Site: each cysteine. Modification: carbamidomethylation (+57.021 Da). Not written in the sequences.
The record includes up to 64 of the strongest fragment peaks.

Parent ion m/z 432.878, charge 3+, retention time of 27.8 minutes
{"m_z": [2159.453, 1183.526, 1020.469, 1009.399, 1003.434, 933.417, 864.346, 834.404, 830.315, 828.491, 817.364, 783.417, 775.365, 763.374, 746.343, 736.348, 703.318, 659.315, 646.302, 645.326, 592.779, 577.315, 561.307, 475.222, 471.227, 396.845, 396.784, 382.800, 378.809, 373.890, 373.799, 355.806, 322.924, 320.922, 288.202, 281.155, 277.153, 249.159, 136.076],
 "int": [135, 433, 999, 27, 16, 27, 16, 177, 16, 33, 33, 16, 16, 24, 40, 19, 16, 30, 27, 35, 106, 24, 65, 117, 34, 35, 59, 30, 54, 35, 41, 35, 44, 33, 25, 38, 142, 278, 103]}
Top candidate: IYADASDETRR - near certain, 99%
Modified residues: none; Chemical formula: C53H85N17O21; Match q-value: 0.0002; Neutral mass: 1295.612 Da
Annotated peaks:
  136.076 imm(Y)
  249.159 a2
  277.153 b2
  281.155 y4++
  475.222 y8++
  561.307 y4
  659.315 y5-NH3
  746.343 y6-NH3
  763.374 y6
  817.364 y7-NH3
  834.404 y7
  1003.434 y9-NH3
  1020.469 y9
  1183.526 y10

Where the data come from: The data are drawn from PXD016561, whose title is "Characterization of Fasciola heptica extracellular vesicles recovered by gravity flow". The sample was obtained from Fasciola hepatica. For digestion, trypsin was used.